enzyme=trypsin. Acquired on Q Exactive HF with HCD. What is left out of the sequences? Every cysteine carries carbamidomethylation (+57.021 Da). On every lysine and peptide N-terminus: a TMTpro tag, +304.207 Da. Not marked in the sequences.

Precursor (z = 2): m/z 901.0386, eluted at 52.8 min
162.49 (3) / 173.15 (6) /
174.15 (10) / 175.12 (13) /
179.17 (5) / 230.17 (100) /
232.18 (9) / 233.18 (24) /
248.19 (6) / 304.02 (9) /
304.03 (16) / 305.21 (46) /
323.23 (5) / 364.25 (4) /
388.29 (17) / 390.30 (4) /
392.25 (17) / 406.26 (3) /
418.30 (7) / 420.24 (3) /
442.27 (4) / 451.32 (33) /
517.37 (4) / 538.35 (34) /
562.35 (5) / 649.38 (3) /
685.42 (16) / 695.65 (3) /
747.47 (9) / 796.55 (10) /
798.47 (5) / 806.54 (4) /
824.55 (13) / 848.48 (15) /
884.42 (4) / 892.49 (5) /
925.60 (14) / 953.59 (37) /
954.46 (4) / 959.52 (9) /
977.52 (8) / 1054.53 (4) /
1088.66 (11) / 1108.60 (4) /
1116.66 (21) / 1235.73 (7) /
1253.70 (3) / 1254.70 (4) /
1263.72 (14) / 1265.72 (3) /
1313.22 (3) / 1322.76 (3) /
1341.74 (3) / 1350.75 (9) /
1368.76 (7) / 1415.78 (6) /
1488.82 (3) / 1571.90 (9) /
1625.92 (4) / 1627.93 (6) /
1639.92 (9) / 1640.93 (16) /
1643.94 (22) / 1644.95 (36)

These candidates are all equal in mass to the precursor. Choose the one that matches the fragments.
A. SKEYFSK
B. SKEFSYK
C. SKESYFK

Candidate A.

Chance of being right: 0.99
Fragment assignments: tag ion at 305.21; b3 at 953.59; y2 at 538.35; y1 at 451.32; b4 at 1116.66; b1 at 392.25; y3 at 685.42; y4 at 848.48; a3 at 925.60; b5 at 1263.72; b2 at 824.55; a4 at 1088.66; a2 at 796.55; b6 at 1350.75; y5-H2O at 959.52; y5 at 977.52; a5 at 1235.73; b2-H2O at 806.54; a1 at 364.25; a6 at 1322.76